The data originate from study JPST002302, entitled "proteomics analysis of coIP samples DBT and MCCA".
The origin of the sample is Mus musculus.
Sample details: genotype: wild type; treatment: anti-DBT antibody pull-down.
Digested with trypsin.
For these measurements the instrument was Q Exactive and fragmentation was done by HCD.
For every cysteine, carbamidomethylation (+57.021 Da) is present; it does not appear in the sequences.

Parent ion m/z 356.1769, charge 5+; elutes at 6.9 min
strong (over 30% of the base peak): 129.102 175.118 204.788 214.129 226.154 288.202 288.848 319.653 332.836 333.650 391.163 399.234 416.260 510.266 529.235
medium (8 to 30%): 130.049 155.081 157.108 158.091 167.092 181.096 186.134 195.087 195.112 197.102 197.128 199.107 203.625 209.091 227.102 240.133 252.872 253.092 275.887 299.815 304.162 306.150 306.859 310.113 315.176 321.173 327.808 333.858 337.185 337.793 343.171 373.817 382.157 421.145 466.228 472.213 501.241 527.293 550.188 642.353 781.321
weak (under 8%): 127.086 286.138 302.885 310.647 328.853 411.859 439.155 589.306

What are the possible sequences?
RGEEGHDPKEPEQLR 99%

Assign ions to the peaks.
157.11 [y1-H2O+] | 158.09 [y1-NH3+] | 167.09 [int. GH-CO] | 175.12 [y1+] | 186.13 [a2+] | 195.09 [int. GH] | 197.10 [b2-NH3+] | 199.11 [int. EP-CO] | 209.09 [int. EP-H2O] | 214.13 [b2+] | 226.15 [int. PK] | 227.10 [int. EP] | 253.09 [int. HD] | 288.20 [y2+] | 310.11 [int. GHD] | 315.18 [a3+] | 333.65 [b6++] | 343.17 [b3+] | 382.16 [b7-H2O++] | 391.16 [b7++] | 399.23 [y3-NH3+] | 416.26 [y3+] | 439.16 [int. EGHD] | 472.21 [b4+] | 501.24 [a5+] | 527.29 [y4-H2O+] | 529.24 [b5+] | 642.35 [y5+] | 781.32 [b7+]

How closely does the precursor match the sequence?
The calculated m/z comes out at 356.1783, for an error of -3.9 ppm.